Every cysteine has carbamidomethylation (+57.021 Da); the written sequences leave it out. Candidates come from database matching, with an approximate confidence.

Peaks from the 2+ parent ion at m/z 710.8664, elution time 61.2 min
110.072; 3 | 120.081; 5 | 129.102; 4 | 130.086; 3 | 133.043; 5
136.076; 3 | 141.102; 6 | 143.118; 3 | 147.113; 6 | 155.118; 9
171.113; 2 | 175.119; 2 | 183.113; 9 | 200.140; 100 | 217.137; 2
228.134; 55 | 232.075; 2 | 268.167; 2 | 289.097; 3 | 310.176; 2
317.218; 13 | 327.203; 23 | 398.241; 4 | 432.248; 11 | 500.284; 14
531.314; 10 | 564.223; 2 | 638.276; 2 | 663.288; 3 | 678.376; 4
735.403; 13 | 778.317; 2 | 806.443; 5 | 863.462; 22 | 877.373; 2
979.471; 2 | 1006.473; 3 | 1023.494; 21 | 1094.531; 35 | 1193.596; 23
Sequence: NIVACGAGFVDGLK (99%)
Formula: C62H101N17O19S; Error: +0.1 ppm; Share of listed intensity explained: 86%; Cleavages seen: 11 of 13; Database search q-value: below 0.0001; Measured neutral mass: 1419.718 Da; Stretches of unproven order: N1-I2, G12-L13
Fragment annotation:
110.072; 3 none | 120.081; 5 F immonium | 129.102; 4 y1-H2O | 130.086; 3 y1-NH3 | 133.043; 5 C(cam) immonium
136.076; 3 none | 141.102; 6 none | 143.118; 3 VA-CO internal | 147.113; 6 y1 | 155.118; 9 none
171.113; 2 VA internal | 175.119; 2 none | 183.113; 9 none | 200.140; 100 a2 | 217.137; 2 none
228.134; 55 b2 | 232.075; 2 AC internal | 268.167; 2 none | 289.097; 3 ACG internal | 310.176; 2 b3-NH3
317.218; 13 y3 | 327.203; 23 b3 | 398.241; 4 b4 | 432.248; 11 y4 | 500.284; 14 none
531.314; 10 y5 | 564.223; 2 none | 638.276; 2 none | 663.288; 3 none | 678.376; 4 y6
735.403; 13 y7 | 778.317; 2 none | 806.443; 5 y8 | 863.462; 22 y9 | 877.373; 2 none
979.471; 2 none | 1006.473; 3 y10-NH3 | 1023.494; 21 y10 | 1094.531; 35 y11 | 1193.596; 23 y12

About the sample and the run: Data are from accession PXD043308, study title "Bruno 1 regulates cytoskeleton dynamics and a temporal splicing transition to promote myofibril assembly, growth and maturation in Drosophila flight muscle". Sample source (organism): Drosophila melanogaster. Proteolytic enzyme: trypsin. The instrument was Q Exactive HF, and the fragmentation method was HCD.